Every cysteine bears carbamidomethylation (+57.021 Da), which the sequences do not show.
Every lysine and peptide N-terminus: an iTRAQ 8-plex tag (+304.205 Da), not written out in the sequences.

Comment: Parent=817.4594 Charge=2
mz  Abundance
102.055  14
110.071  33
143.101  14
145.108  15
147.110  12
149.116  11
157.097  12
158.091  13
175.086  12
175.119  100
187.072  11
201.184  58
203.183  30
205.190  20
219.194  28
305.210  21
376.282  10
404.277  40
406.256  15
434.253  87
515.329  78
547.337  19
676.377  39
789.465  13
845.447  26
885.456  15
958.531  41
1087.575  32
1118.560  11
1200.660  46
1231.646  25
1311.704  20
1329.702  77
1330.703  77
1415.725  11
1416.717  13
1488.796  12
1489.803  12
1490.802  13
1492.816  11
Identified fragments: 175.12 (y1); 515.33 (y4); 845.45 (y7); 958.53 (y8); 1087.58 (y9); 1200.66 (y10); 434.25 (b1); 547.34 (b2); 676.38 (b3); 789.47 (b4); 158.09 (y1-NH3); 406.26 (a1); 102.06 (Imm-E); 305.21 (cleaved tag)
Match: ELELSNENLLR
Confidence: 0.99
Modifications: only the fixed ones
Error: +3.2 ppm
Explained intensity: 47%
Backbone bonds with an ion: 6 of 10
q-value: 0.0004
Protein: Uncharacterized protein (PTTT1_LOCUS31241, A0A8J9T6P5)
Location: 116-126
Species: Phaeodactylum tricornutum
Observed mass: 1632.904 Da
Residues whose order the peaks leave open: S5-E7, N8-L10

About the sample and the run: Sample species: Phaeodactylum tricornutum. Sample conditions: material: cells. The sample was digested using trypsin. Note that the instrument was LTQ Orbitrap Velos.